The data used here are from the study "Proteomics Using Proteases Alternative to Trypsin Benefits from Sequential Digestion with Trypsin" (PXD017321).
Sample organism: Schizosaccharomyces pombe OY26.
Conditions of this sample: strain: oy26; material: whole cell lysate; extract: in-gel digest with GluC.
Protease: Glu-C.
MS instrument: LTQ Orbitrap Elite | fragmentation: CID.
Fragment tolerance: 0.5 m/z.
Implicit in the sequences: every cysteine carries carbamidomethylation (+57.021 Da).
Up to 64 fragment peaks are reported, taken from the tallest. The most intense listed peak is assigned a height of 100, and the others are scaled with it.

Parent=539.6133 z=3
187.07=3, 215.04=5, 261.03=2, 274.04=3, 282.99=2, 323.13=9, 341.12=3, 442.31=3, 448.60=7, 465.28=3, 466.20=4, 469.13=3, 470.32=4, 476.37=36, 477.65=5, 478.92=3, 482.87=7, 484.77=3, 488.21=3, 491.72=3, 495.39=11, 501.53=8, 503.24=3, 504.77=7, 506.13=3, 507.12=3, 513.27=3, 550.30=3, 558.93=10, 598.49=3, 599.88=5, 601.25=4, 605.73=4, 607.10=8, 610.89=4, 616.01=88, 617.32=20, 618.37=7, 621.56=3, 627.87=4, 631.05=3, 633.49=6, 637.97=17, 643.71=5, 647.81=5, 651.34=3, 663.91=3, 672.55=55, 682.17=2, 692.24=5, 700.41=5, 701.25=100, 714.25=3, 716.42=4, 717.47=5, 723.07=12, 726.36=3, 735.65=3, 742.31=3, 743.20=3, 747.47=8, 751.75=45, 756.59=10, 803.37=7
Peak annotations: 274.04 -> b3+ | 488.21 -> y4+ | 495.39 -> y14-H2O+++ | 558.93 -> y10++ | 607.10 -> y11-H2O++ | 616.01 -> y11++ | 617.32 -> y5+ | 618.37 -> y5+ iso1 | 672.55 -> y12++ | 716.42 -> y6+ | 723.07 -> y13++ | 751.75 -> y14++ | 803.37 -> y7+
Peptide candidates:
#1 DGTINNAKSVERIAE: 0.99
Modifications: none; Calculated monoisotopic mass: 1615.8166 Da; Precursor mass error: +0.9 ppm; Intensity explained: 44%; Bonds covered: 9 of 14; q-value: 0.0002; Protein match: Delta-aminolevulinic acid dehydratase (hem2, P78974); Observed mass: 1615.818 Da; Residues whose order the peaks leave open: N6-K8, R12-E15